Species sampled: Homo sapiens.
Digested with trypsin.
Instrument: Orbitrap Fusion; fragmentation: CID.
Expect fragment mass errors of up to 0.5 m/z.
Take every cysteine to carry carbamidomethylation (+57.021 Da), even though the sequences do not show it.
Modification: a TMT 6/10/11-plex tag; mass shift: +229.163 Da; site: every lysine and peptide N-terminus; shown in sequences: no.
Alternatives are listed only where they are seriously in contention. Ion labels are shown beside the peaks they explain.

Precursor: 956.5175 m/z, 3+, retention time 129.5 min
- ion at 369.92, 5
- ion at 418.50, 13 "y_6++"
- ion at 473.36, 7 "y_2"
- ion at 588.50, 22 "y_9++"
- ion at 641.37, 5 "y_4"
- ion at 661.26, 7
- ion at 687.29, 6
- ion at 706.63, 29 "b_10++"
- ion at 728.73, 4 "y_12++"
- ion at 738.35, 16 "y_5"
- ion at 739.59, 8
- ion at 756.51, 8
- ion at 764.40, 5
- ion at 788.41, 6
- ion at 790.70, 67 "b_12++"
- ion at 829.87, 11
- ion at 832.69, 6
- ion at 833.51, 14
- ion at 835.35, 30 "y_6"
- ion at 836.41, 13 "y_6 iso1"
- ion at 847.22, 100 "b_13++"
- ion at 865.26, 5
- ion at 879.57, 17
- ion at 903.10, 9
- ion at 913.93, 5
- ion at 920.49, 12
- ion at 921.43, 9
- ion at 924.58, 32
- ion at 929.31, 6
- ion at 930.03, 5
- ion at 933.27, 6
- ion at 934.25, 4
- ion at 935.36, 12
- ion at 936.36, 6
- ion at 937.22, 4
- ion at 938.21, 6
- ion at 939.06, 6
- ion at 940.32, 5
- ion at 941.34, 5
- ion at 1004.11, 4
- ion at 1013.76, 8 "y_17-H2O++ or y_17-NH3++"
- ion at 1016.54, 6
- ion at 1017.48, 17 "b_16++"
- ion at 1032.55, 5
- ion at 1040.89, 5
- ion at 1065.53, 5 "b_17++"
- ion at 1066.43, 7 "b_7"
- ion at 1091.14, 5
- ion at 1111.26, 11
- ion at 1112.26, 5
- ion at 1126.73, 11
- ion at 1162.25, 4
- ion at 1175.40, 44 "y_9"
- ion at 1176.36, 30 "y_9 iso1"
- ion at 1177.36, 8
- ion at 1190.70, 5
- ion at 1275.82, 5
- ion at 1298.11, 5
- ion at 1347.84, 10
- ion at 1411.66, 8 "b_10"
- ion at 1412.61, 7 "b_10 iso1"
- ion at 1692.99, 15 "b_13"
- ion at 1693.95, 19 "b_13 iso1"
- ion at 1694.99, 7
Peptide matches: {"AHWLSIEGCQPAIPENPPPAPK": "90%"}
Formula: C125[13C]8H205N31[15N]2O35S
Calculated mass: 2866.5206 Da
Mass error: +3.5 ppm
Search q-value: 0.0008
Source protein: Transcription initiation factor TFIID subunit 6 (TAF6, P49848)
Species: Homo sapiens
Stretches of unproven order: A1-E7, G8-Q10, P11-A12, P14-N16, P19-A20, P21-K22